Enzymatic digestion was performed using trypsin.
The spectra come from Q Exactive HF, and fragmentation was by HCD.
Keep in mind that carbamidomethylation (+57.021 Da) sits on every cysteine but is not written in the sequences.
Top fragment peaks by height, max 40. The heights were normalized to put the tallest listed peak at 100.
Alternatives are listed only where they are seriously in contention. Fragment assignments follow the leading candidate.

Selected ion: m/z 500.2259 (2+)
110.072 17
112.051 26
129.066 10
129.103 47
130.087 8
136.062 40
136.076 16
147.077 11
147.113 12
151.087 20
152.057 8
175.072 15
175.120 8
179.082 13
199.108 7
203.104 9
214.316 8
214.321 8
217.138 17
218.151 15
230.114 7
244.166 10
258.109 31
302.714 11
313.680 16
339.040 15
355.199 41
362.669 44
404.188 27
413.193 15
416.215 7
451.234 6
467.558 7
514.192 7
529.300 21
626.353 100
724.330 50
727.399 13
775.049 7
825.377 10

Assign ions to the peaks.
147.113 y1
218.151 y2
514.192 y4
724.330 y6
362.669 y6++
825.377 y7
413.193 y7++
175.072 b2
129.103 y1-H2O
130.087 y1-NH3
416.215 y4-H3PO4
529.300 y5-H3PO4
626.353 y6-H3PO4
313.680 y6-H3PO4++
727.399 y7-H3PO4
404.188 y7-H2O++
258.109 b3-H2O
147.077 a2
451.234 prec-H3PO4++
199.108 TP internal

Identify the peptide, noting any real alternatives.
SSTPLS(ph)EAK (confidence 0.99)

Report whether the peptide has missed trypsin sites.
Missed cleavages: none.

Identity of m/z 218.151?
m/z 218.151 is assigned as y2, that is, the last 2 residues (AK), charge 1+.

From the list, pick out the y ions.
y1, y2, y4, y6 and y7.